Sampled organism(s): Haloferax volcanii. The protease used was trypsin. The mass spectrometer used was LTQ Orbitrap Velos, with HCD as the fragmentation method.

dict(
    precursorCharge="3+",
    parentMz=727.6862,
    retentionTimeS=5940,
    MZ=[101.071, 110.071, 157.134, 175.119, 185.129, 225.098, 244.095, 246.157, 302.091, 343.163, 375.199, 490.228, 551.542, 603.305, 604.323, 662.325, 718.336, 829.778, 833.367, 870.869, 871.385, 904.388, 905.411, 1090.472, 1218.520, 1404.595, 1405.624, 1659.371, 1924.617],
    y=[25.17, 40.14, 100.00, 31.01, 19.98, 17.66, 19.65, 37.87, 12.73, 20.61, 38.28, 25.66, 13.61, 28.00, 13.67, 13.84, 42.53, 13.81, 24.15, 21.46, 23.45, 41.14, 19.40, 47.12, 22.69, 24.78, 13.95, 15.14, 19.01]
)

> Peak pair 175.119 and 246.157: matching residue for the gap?
Gap: 71.038 | Match: alanine (A) | Residue mass: 71.037

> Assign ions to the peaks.
175.119 y1+ +R | 246.157 y2+ +A | 375.199 y3+ +E | 490.228 y4+ +D | 603.305 y5+ +L | 718.336 y6+ +D | 833.367 y7+ +D | 904.388 y8+ +A | 1090.472 y10+ +GE | 1218.520 y11+ +Q | 185.129 b2+ +AL | 157.134 a2+ | 225.098 internal HS | 244.095 internal QD | 343.163 internal QDV | 101.071 Q immonium | 110.071 H immonium

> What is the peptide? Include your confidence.
ALQDVLHSVQGEADDLDEAR [high]

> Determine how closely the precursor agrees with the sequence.
The theoretical value, m/z 727.6855, yields a relative error of +1.0 ppm.

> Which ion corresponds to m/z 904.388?
mz=904.388; ion=y8+; description=the last 8 residues (ADDLDEAR), charge 1+

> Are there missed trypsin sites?
None were missed.

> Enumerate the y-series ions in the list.
y1, y2, y3, y4, y5, y6, y7, y8, y10 and y11.